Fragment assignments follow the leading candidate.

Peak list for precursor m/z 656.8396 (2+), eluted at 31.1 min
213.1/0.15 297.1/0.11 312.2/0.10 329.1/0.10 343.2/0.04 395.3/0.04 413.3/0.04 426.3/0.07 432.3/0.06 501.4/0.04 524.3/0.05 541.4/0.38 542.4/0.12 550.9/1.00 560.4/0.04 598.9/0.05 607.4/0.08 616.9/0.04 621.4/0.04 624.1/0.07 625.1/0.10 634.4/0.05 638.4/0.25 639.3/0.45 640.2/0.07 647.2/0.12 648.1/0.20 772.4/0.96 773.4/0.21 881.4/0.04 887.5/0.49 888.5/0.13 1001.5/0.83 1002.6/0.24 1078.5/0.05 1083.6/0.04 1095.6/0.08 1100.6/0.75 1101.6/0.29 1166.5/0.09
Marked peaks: b2 (213.1); b3 (312.2); y6-H2O++ (329.1); b4 (426.3); y4 (432.3); y9++ (501.4); b5-NH3 (524.3); b5 (541.4); b5 13C (542.4); y10++ (550.9); y5 (560.4); y11++ (607.4); b6-NH3 (621.4); b6 (638.4); prec-H2O++ (648.1); y7 (772.4); y7 13C (773.4); b8 (881.4); y8 (887.5); y8 13C (888.5); y9 (1001.5); y9 13C (1002.6); b10-NH3 (1078.5); y10-NH3 (1083.6); b10 (1095.6); y10 (1100.6); y10 13C (1101.6); b11 (1166.5)
Leading candidate: VIVNDPDQDVAK [99%]
PTMs: none; Monoisotopic mass: 1311.6670 Da; Source protein: ABC-type transport system, ribose-specific extracellular solute-binding protein (rbsB, Q18D38); Neutral mass: 1311.665 Da; Order taken from the database: D9-V10

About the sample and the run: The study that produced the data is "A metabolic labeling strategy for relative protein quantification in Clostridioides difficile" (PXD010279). The sample was obtained from Clostridioides difficile 630. Experimental condition: strain: 630Δerm; material: cells; extract: cytosolic protein fraction; medium: brain heart infusion (BHI) complex medium; time: late exponential phase; internal standard: 15N-labelled cells grown on 15N-CDCM. Cleaved with trypsin. Data were collected with CID fragmentation on LTQ Orbitrap Velos. Low-resolution MS/MS; allow 0.5 m/z on fragment masses.